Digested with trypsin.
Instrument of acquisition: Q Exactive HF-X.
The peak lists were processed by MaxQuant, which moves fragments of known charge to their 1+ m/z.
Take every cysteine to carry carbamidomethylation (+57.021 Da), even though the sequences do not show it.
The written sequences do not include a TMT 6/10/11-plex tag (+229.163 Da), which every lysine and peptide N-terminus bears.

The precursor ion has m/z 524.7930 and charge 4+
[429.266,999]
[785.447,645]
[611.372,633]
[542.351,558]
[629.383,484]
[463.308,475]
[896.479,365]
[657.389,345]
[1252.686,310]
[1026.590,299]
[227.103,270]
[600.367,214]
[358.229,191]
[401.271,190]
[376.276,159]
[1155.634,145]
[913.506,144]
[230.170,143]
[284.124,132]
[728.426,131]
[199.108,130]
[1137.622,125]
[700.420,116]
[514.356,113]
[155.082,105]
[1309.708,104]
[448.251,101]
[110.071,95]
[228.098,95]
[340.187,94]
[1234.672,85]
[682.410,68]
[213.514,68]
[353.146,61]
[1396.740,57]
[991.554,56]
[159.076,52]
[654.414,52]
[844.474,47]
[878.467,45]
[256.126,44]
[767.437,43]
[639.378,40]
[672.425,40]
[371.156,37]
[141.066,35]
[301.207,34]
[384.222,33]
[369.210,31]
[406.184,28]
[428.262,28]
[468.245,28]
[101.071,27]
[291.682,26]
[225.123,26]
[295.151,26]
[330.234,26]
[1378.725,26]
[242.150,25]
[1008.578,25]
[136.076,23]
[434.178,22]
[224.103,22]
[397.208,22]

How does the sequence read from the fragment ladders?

Precursor m/z 524.7930, charge 4+, neutral mass 2095.143 Da.

y series, read from the C-terminus, beginning at water plus a proton (19.018):
y1 376.276: +357.258 = K(+229.16)
y2 463.308: +87.032 = S
y3 600.367: +137.059 = H
y4 657.389: +57.022 = G
y5 728.426: +71.037 = A
y6 785.447: +57.021 = G
y7 913.506: +128.059 = Q
y8 1026.590: +113.084 = L/I
y9 1155.634: +129.044 = E
y10 1252.686: +97.052 = P
y11 1309.708: +57.022 = G
y12 1396.740: +87.032 = S
Interval from the last y ion to the full peptide (MH+): 699.41 = an unresolved gap

b ladder from the N-terminus, baseline proton = 1.007:
b1 301.207: +300.200 = A with the terminal +229.16
b2 358.229: +57.022 = G
b3 429.266: +71.037 = A
b4 542.351: +113.085 = L/I
b5 629.383: +87.032 = S
b6 700.420: +71.037 = A
b8 844.474: +144.054 = possibly G + S (order not shown)

The peptide assignment is AGAISASGPELQGAGHSK, for which the calculated mass is 2095.143 Da. The mass differences alone cannot distinguish L from I.

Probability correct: 99%
Peak assignments: 101.071 (Imm-Q); 110.071 (Imm-H); 141.066 (int SA-H2O); 155.082 (int GP); 159.076 (int SA); 199.108 (int PE-CO); 227.103 (int PE); 230.170 (tag ion); 242.150 (int LQ); 284.124 (int GPE); 291.682 (y3-H2O++); 301.207 (b1+); 330.234 (a2+); 340.187 (int PEL); 358.229 (b2+); 371.156 (int SGPE); 376.276 (y1+); 384.222 (y6-H2O++); 397.208 (int GPEL); 401.271 (a3+); 429.266 (b3+); 448.251 (y7-H2O++); 463.308 (y2+); 468.245 (int PELQ); 514.356 (a4+); 542.351 (b4+); 600.367 (y3+); 611.372 (b5-H2O+); 629.383 (b5+); 639.378 (y4-H2O+); 657.389 (y4+); 672.425 (a6+); 682.410 (b6-H2O+); 700.420 (b6+); 728.426 (y5+); 767.437 (y6-H2O+); 785.447 (y6+); 844.474 (b8+); 896.479 (y7-NH3+); 913.506 (y7+); 1008.578 (y8-H2O+); 1026.590 (y8+); 1137.622 (y9-H2O+); 1155.634 (y9+); 1234.672 (y10-H2O+); 1252.686 (y10+); 1309.708 (y11+); 1378.725 (y12-H2O+); 1396.740 (y12+)